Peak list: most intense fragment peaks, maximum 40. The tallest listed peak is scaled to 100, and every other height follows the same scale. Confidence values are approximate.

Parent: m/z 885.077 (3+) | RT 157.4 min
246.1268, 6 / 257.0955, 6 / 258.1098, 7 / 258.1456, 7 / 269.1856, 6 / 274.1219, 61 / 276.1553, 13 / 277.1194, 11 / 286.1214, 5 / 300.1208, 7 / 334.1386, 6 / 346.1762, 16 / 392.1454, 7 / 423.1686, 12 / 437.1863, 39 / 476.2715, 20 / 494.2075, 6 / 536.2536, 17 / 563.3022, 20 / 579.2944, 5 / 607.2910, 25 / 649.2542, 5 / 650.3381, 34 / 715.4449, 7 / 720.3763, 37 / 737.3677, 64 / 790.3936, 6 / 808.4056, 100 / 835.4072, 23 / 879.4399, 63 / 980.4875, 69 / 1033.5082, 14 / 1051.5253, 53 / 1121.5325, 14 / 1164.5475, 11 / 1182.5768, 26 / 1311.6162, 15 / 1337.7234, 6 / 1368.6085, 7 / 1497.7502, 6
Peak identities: y_4 476.2715, y_5 +S 563.3022, y_6 +S 650.3381, y_7 +S 737.3677, b_2 +LC(cam) 274.1219, b_3 +Y 437.1863, b_4 +V 536.2536, b_5 +A 607.2910, b_6 +L 720.3763, b_7 +D 835.4072, b_11 1368.6085, y_12-NH3 1121.5325, a_2 246.1268, a_5 579.2944, internal EQ 258.1098, internal EK 258.1456, internal FE 277.1194, internal DFE 392.1454, internal C(cam)YV 423.1686, internal C(cam)YVA 494.2075
Peptide matches:
  LC(cam)YVALDFEQEM(ox)ATAASSSSLEKS (prob. 0.80)
  LC(cam)YVALDFEQEM(ox)ATASASSSLEKS (prob. 0.10)
The order of two neighbouring residues is in doubt.
Measured neutral mass: 2652.209 Da

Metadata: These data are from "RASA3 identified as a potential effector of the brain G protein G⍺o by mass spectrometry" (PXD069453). This one is from Mus musculus. Recorded for this sample: material: whole brain lysate immunoprecipitate; treatment: anti-Gαo IP, GDP; dose: 100 µM nucleotide; extract: gel plug in-gel tryptic digest. The peptides result from digestion with trypsin. MS instrument: Q Exactive Plus | fragmentation: HCD.